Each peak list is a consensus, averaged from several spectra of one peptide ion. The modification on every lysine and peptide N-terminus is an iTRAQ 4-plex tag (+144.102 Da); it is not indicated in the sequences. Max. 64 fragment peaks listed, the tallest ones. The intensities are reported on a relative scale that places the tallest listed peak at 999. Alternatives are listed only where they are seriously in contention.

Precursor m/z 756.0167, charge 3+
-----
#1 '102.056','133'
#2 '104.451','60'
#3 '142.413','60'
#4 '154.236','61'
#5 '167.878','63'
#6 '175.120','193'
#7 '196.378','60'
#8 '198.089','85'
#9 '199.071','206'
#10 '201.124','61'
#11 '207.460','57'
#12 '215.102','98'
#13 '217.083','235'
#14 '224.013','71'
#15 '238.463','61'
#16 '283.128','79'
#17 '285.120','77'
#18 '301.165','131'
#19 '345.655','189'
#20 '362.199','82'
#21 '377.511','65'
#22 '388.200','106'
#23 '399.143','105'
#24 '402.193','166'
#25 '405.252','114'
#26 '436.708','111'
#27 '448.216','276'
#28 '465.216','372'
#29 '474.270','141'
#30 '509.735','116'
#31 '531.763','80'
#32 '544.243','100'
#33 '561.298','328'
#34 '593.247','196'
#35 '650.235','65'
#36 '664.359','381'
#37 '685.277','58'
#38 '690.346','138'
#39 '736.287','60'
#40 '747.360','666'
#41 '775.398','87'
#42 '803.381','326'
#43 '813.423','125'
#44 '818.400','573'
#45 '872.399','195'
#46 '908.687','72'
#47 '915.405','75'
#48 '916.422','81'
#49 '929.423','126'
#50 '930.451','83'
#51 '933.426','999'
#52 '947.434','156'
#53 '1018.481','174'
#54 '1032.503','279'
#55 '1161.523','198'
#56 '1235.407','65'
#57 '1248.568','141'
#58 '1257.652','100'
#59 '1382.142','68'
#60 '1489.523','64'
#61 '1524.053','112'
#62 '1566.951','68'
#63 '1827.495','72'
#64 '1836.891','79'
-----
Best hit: SS(+79.97)PPPLSGASEVDAGELGSER
Conf.: 0.90
Competing matches: S(+79.97)SPPPLSGASEVDAGELGSER [0.10]
The peaks do not settle the modification site.
Modifications: phosphorylation on S2 | Protein's organism: Mus musculus
Annotated peaks, taking the likeliest candidate: imm. E 102.06, y1 175.12, internal SE-H2O 199.07, internal LS 201.12, internal VD 215.10, internal SE 217.08, b2-H3PO4 301.17, b2 399.14, internal PPPL 405.25, y4 448.22, y5 561.30, b4 593.25, y6 690.35, y7 747.36, a6 775.40, b6 803.38, y8 818.40, b7-H2O 872.40, y9-H2O 915.41, y9-H2O isotope 916.42, b8-H2O 929.42, y9 933.43, b8 947.43, b9 1018.48, y10 1032.50, y11 1161.52, y12 1248.57

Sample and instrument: Sampled organism(s): Mus musculus. Tandem mass spectra were obtained by HCD.